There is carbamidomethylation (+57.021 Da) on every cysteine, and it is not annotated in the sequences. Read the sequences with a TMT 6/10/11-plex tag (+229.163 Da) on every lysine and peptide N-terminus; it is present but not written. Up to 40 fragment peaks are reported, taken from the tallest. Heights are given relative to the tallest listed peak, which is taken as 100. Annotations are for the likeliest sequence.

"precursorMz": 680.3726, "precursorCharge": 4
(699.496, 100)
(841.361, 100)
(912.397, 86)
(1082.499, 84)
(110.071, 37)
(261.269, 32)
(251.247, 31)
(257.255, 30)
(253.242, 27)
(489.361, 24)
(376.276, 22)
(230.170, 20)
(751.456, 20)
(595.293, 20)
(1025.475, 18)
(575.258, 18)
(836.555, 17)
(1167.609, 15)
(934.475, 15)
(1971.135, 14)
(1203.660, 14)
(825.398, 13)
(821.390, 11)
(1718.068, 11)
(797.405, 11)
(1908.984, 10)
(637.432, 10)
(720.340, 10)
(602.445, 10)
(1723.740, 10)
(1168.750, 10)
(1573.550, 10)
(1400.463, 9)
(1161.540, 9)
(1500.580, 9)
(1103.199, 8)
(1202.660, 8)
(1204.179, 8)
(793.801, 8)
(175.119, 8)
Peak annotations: y1 +K (376.28) | y2 +L (489.36) | y3 +L (602.45) | y4 +P (699.50) | y5 +H (836.56) | b3 +SYD (595.29) | b5 +MD (841.36) | b6 +A (912.40) | b7 +L (1025.48) | b8 +G (1082.50) | internal PPDAGH (575.26) | imm H (110.07) | intact tag (230.17)
Sequence: SYDMDALGIPPDAGHLHPLLK (near certain, 99%)
Modifications: only the fixed ones
Chemical formula: C118[13C]8H198N28[15N]2O34S
Calculated mass: 2717.4617 Da
Share of listed intensity explained: 60%
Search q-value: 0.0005
Measured neutral mass: 2717.461 Da
Residues whose order the peaks leave open: S1-D3, M4-D5, I9-L16

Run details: The origin of the sample is Mytilus galloprovincialis. The sample: run type: fraction series; material: gills; mixed conditions: control, solvent control (acetone) and TDCPP 10 µg/L at 7 and 28 days; extract: high pH reversed-phase peptide fraction; fraction: fraction 5. Proteins were digested with trypsin. Which instrument? LTQ Orbitrap Elite.